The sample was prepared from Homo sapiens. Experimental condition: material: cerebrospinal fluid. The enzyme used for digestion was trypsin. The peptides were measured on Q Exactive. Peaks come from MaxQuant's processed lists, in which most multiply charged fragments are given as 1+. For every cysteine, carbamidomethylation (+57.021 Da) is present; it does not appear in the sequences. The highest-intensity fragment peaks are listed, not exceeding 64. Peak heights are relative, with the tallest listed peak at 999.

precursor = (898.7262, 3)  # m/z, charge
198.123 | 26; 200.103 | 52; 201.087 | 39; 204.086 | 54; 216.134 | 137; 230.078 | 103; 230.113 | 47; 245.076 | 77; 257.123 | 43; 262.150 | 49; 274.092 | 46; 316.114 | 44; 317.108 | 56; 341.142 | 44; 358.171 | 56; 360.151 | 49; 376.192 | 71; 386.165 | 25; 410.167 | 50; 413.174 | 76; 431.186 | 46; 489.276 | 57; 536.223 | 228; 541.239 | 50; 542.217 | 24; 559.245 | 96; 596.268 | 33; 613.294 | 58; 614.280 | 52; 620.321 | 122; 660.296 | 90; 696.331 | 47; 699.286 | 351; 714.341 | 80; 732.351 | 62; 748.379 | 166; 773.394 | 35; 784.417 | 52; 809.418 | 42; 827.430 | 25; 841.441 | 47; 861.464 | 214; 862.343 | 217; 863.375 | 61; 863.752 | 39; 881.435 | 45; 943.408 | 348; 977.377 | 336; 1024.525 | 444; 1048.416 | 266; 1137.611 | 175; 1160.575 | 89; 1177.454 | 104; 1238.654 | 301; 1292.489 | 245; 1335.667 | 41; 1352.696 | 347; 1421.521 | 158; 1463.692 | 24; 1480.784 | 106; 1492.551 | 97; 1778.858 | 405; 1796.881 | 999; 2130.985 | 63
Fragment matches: 262.15 y2 | 376.19 y3 | 536.22 y4 | 699.29 y5 | 862.34 y6 | 977.38 y7 | 1048.42 y8 | 1177.45 y9 | 1292.49 y10 | 1421.52 y11 | 1492.55 y12 | 360.15 b4 | 431.19 b5 | 732.35 b8 | 341.14 y5-H2O^2 | 413.17 b5-H2O | 613.29 b7-H2O | 614.28 b7-NH3 | 714.34 b8-H2O | 827.43 b9-H2O | 230.11 TGA internal | 257.12 GAQ internal | 316.11 AED internal | 358.17 TGAQ internal
Peptide: SGNTASLTITGAQAEDEADYYCNSR
Confidence: near certain
Elemental formula: C109H168N32O46S
Error: +2.1 ppm
Share of listed intensity explained: 35%
Bond coverage: 14 of 24
From protein: Immunoglobulin lambda variable 3-19 (IGLV3-19, P01714)
Observed mass: 2693.157 Da
Specificity: one end was not made by the enzyme